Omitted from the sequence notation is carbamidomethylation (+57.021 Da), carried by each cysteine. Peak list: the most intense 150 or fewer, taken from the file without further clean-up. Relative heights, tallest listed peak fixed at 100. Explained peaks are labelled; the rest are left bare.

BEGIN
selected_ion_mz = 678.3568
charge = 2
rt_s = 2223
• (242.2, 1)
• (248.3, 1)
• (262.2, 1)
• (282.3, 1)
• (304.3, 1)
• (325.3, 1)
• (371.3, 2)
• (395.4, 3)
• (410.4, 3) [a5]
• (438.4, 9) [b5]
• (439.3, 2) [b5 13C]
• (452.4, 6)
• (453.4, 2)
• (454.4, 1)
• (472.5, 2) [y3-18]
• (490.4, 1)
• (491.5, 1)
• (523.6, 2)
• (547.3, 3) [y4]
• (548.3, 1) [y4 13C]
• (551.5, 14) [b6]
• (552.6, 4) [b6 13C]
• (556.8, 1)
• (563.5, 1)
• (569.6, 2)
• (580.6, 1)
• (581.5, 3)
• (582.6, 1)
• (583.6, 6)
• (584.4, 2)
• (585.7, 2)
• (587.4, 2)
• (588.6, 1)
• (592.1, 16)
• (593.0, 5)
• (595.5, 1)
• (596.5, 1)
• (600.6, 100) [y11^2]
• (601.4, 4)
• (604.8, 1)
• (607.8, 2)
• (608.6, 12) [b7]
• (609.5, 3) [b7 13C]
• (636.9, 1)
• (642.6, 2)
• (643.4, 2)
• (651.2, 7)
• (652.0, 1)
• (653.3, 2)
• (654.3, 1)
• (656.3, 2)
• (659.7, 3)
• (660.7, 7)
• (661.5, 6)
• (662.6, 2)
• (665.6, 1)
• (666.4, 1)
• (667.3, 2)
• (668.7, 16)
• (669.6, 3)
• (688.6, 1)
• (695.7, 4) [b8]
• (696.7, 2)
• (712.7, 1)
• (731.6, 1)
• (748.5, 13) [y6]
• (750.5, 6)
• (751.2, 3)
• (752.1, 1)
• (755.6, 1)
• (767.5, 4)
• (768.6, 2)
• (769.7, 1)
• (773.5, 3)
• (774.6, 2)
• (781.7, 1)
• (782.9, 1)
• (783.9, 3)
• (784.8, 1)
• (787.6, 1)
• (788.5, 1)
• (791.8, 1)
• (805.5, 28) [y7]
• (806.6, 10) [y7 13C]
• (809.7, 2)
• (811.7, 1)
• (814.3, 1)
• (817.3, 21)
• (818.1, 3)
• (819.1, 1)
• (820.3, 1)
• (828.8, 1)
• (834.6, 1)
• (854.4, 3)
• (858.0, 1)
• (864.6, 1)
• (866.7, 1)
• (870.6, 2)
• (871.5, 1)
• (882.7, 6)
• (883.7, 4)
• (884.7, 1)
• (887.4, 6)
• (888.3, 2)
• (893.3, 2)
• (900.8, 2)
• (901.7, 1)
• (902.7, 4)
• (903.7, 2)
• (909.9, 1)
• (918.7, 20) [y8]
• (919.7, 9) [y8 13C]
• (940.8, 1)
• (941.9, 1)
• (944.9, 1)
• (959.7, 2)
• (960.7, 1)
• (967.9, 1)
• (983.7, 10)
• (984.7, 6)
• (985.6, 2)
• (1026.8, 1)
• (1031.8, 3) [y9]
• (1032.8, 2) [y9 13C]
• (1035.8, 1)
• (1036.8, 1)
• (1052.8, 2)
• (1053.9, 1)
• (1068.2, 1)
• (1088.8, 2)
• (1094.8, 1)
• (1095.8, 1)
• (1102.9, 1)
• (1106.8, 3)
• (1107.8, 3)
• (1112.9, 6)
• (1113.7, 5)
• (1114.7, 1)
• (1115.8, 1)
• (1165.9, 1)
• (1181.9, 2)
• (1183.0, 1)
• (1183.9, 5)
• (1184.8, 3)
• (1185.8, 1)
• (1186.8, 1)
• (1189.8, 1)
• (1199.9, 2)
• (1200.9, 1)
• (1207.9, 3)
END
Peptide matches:
  GVPAIIGSNGWER | near certain
Elemental formula: C60H94N18O18; Calculated monoisotopic mass: 1354.6993 Da; Mass error: -0.2 ppm; Explained intensity: 43%; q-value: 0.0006; Protein: L-lactate dehydrogenase (ldh, P62054); Location: 273-285; Precursor neutral mass: 1354.699 Da; Termini: one end was not made by the enzyme

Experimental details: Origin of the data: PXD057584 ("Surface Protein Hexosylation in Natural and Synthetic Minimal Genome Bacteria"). Species in the dataset: Mycoplasmoides genitalium G37 and Mycoplasma mycoides subsp. capri str. GM12. Recorded for this sample: strain: JCVI-Syn3A; material: membrane-enriched cell fraction; genotype: synthetic minimal genome; medium: SP4 medium with 3 mg/mL maltose; time: stationary phase; extract: trypsin/Lys-C digest, C18 cleanup. Digestion enzyme: trypsin. MS/MS acquired on LTQ Orbitrap Velos Pro. Fragment tolerance: 0.5 m/z.